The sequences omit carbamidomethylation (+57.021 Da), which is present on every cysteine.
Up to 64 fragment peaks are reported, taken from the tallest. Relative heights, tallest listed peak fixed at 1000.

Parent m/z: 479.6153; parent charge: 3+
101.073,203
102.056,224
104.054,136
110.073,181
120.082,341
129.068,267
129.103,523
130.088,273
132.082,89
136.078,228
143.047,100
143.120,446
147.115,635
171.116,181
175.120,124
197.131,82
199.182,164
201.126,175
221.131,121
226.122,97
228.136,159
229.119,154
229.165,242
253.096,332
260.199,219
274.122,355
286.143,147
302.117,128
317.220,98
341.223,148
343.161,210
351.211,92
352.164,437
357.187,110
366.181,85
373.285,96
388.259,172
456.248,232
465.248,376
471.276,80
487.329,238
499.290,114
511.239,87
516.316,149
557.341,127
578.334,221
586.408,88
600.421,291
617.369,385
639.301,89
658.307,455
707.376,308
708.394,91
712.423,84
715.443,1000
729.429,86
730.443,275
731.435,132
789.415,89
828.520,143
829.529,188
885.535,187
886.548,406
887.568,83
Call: DHVLIELTQAGLK
Probability correct: 99%
Close rivals: none
PTMs: none; Elemental formula: C64H109N17O20; Calculated monoisotopic mass: 1435.8035 Da; Matched intensity: 37%; Bond coverage: 11 of 12; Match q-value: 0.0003; Source protein: DNA replication licensing factor MCM6 (MCM6, Q14566); Termini: one end was not made by the enzyme; Order taken from the database: D1-H2
Peak annotations:
101.073,Q immonium
102.056,E immonium
110.073,H immonium
129.103,y1-H2O
130.088,y1-NH3
147.115,y1
253.096,b2
260.199,y2
317.220,y3
352.164,b3
388.259,y4
465.248,b4
499.290,y5-NH3
516.316,y5
578.334,b5
617.369,y6
707.376,b6
730.443,y7

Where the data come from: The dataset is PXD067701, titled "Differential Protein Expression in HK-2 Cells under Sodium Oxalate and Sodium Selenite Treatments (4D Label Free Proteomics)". Biological source: Homo sapiens. Conditions of this sample: strain: HK-2; material: cells. Protein cleavage by trypsin. Acquired on Q Exactive with HCD.